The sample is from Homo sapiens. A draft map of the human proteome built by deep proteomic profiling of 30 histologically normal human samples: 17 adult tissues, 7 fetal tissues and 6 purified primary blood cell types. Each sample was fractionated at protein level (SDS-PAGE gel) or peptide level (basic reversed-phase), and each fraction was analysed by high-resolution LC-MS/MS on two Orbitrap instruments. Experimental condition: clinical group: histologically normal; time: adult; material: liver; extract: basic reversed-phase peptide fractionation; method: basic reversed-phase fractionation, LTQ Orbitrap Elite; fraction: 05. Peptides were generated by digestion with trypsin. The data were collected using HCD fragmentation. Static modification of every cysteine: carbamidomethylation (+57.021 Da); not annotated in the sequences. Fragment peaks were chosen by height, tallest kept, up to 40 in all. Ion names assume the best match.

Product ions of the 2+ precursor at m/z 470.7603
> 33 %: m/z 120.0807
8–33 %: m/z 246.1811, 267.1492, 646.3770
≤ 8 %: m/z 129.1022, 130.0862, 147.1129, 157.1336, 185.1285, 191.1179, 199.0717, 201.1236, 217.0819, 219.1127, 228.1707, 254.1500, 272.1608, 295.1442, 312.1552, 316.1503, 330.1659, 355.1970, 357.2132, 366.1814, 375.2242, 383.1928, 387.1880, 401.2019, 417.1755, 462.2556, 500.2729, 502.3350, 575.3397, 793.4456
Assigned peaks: 147.1129 y1+; 246.1811 y2+; 375.2242 y3+; 462.2556 y4+; 575.3397 y5+; 646.3770 y6+; 793.4456 y7+; 295.1442 b2+; 366.1814 b3+; 129.1022 y1-H2O+; 130.0862 y1-NH3+; 228.1707 y2-H2O+; 357.2132 y3-H2O+; 267.1492 a2+; 157.1336 internal AL-CO; 185.1285 internal AL; 191.1179 internal FA-CO; 199.0717 internal SE-H2O; 201.1236 internal LS; 217.0819 internal SE; 219.1127 internal FA; 254.1500 internal ALS-H2O; 272.1608 internal ALS; 312.1552 internal LSE-H2O; 316.1503 internal SEV; 330.1659 internal LSE; 401.2019 internal ALSE; 120.0807 imm F
First choice: FFALSEVK
Match confidence: 0.99
Theoretical neutral mass: 939.5066 Da
Intensity explained: 96%
Bond coverage: 7 of 7
Protein match: 7-alpha-hydroxycholest-4-en-3-one 12-alpha-hydroxylase (CYP8B1, Q9UNU6)
Position in protein: 444-451
Observed mass: 939.506 Da
Order taken from the database: none